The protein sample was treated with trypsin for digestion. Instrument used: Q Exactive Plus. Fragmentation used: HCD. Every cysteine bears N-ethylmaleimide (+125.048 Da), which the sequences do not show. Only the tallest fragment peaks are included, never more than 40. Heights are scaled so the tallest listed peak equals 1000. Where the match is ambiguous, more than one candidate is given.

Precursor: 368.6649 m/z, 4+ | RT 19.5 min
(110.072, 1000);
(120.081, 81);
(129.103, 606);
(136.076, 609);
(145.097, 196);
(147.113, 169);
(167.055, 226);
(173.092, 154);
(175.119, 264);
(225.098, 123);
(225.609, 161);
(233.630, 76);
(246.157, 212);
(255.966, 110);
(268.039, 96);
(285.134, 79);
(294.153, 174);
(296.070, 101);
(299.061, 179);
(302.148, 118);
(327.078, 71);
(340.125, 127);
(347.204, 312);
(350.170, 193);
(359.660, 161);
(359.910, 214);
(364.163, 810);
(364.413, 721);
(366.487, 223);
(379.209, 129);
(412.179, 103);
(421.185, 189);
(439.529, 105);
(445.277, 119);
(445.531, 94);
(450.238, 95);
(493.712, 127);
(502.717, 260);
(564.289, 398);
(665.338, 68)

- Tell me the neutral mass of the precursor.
  Subtract 1.00728 from the m/z and multiply the result by 4: 1470.630 Da.

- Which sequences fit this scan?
  HSDKYCEHTAR [very high]

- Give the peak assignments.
  immonium H 110.072
immonium Y 136.076
internal TA-28 145.097
internal TA 173.092
y1 175.119
b2 225.098
b4-18(2+) 225.609
y4-18(2+) 233.630
y2 246.157
b3 340.125
y3 347.204
prec-18(4+) 364.163
prec-18(4+) 13C 364.413
y6-18(2+) 412.179
y6(2+) 421.185
y10(3+) 445.531
y7-18(2+) 493.712
y7(2+) 502.717